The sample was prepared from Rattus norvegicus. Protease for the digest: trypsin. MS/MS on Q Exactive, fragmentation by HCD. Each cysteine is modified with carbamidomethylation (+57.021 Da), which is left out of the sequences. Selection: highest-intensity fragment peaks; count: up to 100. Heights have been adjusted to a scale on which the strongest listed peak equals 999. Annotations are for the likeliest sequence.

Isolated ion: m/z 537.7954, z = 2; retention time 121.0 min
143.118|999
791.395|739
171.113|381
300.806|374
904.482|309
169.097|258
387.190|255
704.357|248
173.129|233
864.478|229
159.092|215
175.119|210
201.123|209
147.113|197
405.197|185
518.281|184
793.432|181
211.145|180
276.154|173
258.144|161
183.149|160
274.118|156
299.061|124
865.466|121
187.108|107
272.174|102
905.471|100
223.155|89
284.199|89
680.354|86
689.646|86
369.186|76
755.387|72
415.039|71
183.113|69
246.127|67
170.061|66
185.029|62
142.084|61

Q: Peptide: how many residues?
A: Its length is 9 residues.

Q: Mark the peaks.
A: a2 143.118 | y1 147.113 | Imm-W 159.092 | b2 171.113 | internal LS-CO 173.129 | internal LS-H2O 183.113 | internal LS 201.123 | y2-H2O 258.144 | internal SW 274.118 | y2 276.154 | b3 284.199 | y3-H2O 387.190 | y3 405.197 | y4 518.281 | y5 704.357 | y6 791.395 | y7 904.482

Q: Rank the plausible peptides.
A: GLLSWIEEK (high)

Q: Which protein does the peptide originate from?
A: Biliverdin reductase A (Blvra, P46844), residues 210 to 218.

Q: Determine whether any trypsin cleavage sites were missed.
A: No.